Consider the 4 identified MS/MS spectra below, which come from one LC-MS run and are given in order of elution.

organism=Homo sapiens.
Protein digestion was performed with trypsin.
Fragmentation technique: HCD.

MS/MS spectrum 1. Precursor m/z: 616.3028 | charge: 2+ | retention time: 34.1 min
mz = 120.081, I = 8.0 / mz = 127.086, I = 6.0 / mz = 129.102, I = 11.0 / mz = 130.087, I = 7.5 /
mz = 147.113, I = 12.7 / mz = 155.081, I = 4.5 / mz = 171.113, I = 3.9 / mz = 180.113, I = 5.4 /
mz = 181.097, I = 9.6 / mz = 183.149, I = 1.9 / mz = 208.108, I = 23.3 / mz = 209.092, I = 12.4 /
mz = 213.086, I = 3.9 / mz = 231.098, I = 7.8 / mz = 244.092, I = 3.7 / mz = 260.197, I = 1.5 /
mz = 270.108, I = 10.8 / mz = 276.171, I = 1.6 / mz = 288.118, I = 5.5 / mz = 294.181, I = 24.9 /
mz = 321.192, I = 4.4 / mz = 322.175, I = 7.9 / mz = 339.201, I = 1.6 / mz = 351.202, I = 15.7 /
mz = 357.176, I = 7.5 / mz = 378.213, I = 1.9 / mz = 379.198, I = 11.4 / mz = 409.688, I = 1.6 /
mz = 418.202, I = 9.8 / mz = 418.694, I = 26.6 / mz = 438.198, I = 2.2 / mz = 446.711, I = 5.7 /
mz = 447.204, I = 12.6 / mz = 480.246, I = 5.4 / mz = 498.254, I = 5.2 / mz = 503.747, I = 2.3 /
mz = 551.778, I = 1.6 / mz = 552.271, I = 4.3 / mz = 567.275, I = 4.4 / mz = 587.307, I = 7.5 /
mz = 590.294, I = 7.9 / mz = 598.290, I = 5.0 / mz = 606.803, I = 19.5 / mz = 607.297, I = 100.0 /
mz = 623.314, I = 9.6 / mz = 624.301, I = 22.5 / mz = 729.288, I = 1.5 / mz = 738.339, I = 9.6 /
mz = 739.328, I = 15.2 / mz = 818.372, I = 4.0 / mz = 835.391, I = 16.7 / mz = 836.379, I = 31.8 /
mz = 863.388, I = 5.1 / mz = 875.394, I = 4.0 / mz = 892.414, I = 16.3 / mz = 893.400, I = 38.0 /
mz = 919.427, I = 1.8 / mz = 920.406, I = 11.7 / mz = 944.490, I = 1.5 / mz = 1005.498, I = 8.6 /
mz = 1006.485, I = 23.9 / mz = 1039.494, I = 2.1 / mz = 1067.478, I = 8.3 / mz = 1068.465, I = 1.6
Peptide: QPLGPDGSQ[Deamidated]GFK
How sure: firm
Alternative assignments: n/a
Molecular formula: C54H82N14O19; Calculated monoisotopic mass: 1230.5881 Da; Bonds covered: 11 of 11
Marked peaks:
607.297	precursor-H2O++
893.400	y9
836.379	y8
418.694	y8++
294.181	y2
1006.485	y10
208.108	b2-H2O
624.301	y6
351.202	y3
739.328	y7
147.113	y1
447.204	y9++
209.092	b2-NH3
920.406	b10-H2O
379.198	b4-NH3
129.102	y1-H2O
270.108	GPD internal
1067.478	b11-H2O
120.081	imm F
322.175	b3-NH3
590.294	b6-H2O
130.087	y1-NH3
127.086	GP-CO internal
480.246	y4
863.388	b9-H2O
155.081	GP internal
567.275	y5
321.192	b3-H2O
552.271	y11++
818.372	y8-H2O
875.394	y9-H2O
213.086	PD internal
171.113	LG internal
503.747	y10++
438.198	y9-H2O++
378.213	b4-H2O
339.201	b3
276.171	y2-H2O
409.688	y8-H2O++
1068.465	b11-NH3

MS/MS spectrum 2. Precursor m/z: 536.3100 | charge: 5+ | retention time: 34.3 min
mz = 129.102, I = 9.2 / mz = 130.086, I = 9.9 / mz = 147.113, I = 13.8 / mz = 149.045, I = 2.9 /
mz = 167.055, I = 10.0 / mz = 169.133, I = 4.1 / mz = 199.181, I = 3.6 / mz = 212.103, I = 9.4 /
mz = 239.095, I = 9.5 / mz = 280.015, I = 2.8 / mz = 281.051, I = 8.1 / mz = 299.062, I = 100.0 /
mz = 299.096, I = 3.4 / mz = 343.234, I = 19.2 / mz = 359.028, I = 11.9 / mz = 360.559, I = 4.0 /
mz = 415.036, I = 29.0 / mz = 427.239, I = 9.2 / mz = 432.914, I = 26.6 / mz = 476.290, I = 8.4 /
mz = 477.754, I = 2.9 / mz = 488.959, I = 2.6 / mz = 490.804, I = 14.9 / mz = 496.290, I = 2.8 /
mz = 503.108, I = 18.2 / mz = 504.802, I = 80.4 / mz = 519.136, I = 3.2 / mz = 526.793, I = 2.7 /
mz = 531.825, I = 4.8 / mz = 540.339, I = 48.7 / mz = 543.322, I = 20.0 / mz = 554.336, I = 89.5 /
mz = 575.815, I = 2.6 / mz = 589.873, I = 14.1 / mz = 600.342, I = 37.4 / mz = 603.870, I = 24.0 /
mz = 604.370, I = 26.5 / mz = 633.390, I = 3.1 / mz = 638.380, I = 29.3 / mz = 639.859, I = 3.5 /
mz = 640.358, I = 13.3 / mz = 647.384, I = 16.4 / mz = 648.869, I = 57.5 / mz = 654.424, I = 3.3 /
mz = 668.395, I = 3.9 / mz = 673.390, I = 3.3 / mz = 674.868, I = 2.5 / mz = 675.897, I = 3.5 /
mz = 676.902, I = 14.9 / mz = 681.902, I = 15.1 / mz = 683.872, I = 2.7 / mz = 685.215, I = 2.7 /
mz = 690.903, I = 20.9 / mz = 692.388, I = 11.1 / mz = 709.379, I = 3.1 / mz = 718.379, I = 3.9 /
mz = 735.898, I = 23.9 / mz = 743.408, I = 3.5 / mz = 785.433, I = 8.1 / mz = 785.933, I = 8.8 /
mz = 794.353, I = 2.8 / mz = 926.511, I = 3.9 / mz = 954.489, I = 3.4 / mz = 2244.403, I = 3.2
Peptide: [Acetyl]-ILKRPTSNGVVSSPNSTSRPTLPVK
How sure: good
Alternative assignments: n/a
Molecular formula: C116H201N35O37; Calculated monoisotopic mass: 2676.4923 Da; Bonds covered: 9 of 24
Marked peaks:
648.869	y12++
540.339	y5-NH3
600.342	y11++
432.914	y12+++
604.370	b11++
735.898	y14++
543.322	y10++
343.234	y3
490.804	y9-H2O++
147.113	y1
640.358	y12-NH3++
692.388	y13++
130.086	y1-NH3
129.102	y1-H2O
785.933	y15++ isotope
785.433	y15++
639.859	y12-H2O++
654.424	y6
496.290	b9-H2O++
683.872	y13-NH3++

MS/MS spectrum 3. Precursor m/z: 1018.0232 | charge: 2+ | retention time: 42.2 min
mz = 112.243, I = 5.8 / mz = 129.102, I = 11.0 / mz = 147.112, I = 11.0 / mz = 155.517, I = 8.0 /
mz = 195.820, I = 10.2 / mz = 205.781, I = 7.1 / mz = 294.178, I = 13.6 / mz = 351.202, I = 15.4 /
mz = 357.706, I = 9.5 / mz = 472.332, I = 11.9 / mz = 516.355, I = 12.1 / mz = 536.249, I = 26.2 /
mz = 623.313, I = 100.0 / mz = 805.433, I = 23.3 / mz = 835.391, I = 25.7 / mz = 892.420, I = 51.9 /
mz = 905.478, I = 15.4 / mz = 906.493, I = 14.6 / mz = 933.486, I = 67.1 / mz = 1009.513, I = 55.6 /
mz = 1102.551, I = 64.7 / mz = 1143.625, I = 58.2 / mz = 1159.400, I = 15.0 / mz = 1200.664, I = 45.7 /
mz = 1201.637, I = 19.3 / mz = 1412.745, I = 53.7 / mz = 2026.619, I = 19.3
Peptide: [Gln->pyro-Glu]-QPNNVIRQPLGPDGSQGFK
How sure: firm
Alternative assignments: n/a
Molecular formula: C89H139N27O28; Calculated monoisotopic mass: 2034.0283 Da; Bonds covered: 9 of 18
Marked peaks:
623.313	y6
933.486	b8
1102.551	y11
1143.625	b10
1009.513	precursor-NH3++
1412.745	b13
892.420	y9
1200.664	b11
536.249	b5
835.391	y8
805.433	b7
351.202	y3
905.478	y17-NH3++
294.178	y2
129.102	y1-H2O
147.112	y1

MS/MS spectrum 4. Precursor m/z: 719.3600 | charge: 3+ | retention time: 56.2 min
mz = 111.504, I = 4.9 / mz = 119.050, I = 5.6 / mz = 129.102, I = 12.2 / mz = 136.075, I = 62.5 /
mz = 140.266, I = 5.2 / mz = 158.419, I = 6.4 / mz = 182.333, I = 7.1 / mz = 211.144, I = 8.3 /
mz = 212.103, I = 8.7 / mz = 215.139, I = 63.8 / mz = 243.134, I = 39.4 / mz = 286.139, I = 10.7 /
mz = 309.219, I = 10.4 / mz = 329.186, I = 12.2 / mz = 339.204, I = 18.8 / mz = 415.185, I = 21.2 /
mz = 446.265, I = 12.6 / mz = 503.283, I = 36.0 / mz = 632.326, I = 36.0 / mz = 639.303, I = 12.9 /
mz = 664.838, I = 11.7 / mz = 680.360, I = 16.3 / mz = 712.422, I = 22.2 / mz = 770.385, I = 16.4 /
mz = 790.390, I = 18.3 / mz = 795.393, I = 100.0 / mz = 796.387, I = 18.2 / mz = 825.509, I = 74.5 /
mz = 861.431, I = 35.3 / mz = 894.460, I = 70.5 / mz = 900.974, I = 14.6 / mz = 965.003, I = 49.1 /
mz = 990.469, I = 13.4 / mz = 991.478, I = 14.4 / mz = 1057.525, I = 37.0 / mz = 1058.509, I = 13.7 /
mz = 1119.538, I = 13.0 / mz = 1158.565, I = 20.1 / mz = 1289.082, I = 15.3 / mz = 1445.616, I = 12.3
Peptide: EIIGDELVQ[Deamidated]TYVYEGVEAK
How sure: good
Alternative assignments: n/a
Molecular formula: C97H150N20O35; Calculated monoisotopic mass: 2155.0572 Da; Bonds covered: 9 of 18
Marked peaks:
795.393	y7
894.460	y8
215.139	a2
136.075	imm Y
243.134	b2
1057.525	y9
503.283	y5
632.326	y6
415.185	IGDE internal
1158.565	y10
770.385	b7
639.303	b6-H2O
446.265	y4
329.186	y3-H2O
129.102	y1-H2O
286.139	IGD internal